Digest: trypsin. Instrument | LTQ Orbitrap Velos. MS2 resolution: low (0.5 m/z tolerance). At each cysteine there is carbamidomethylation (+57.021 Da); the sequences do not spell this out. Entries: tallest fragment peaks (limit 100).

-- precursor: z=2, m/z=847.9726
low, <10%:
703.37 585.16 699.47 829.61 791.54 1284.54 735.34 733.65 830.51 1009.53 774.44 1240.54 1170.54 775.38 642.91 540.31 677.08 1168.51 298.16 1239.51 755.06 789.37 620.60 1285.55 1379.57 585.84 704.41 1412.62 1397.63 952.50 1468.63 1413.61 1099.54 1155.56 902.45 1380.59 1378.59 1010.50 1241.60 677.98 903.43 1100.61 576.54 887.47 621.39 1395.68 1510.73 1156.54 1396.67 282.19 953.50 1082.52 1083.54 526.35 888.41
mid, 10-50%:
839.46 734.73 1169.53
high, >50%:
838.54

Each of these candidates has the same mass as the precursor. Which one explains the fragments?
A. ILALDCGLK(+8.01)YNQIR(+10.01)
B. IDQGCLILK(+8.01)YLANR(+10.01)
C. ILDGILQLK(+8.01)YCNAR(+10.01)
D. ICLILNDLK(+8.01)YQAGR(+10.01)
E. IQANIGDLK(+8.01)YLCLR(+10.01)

It is A, ILALDCGLK(+8.01)YNQIR(+10.01). Count the b and y ions that match: 18 for A, 4 for B, 6 for C, 3 for D and 8 for E.

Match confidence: secure
Fragment matches: 540.31 -> y4; 642.91 -> y10++; 703.37 -> y5; 704.41 -> y5 isotope; 734.73 -> y12++; 791.54 -> y13++; 952.50 -> y7; 953.50 -> y7 isotope; 1009.53 -> y8; 1010.50 -> y8 isotope; 1155.56 -> b10; 1156.54 -> b10 isotope; 1169.53 -> y9; 1170.54 -> y9 isotope; 1284.54 -> y10; 1285.55 -> y10 isotope; 1510.73 -> b13